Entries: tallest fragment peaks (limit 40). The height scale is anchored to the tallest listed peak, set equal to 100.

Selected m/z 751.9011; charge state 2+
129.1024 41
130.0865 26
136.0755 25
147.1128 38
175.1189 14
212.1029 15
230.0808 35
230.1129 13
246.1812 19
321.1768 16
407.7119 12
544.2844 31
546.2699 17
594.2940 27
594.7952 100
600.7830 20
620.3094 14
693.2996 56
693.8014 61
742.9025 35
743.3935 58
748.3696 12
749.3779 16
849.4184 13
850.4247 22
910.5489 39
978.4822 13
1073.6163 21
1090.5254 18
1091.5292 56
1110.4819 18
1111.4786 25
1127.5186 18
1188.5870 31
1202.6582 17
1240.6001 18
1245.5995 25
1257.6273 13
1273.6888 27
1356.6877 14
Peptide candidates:
#1 QTAEYPRPNSLVK [99%]
Theoretical neutral mass: 1501.7889 Da; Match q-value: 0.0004; Observed mass: 1501.788 Da; Order not fixed by the main ion series: Q1-T2, P6-L11
Marked peaks: [(743.3935, "precursor-NH3++"), (129.1024, "y1-H2O+"), (910.5489, "y8+"), (147.1128, "y1+"), (742.9025, "precursor-H2O++"), (1273.6888, "y11+"), (130.0865, "y1-NH3+"), (136.0755, "Imm-Y"), (1073.6163, "y9+"), (246.1812, "y2+"), (1240.6001, "b11-NH3+"), (1127.5186, "b10-NH3+"), (1202.6582, "y10+"), (546.2699, "int. EYPR"), (212.1029, "b2-H2O+"), (1356.6877, "b12+"), (620.3094, "b11-H2O++"), (230.1129, "b2+"), (1257.6273, "b11+")]

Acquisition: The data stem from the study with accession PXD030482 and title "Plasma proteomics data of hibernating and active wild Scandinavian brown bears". Material from Ursus arctos arctos was analysed. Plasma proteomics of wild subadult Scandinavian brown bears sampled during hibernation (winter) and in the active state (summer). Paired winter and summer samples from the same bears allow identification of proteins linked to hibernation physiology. Conditions of this sample: material: blood plasma (EDTA); extract: 50K MWCO filter permeate. Digestion enzyme: trypsin. Spectra were acquired by HCD fragmentation; the instrument was Q Exactive HF.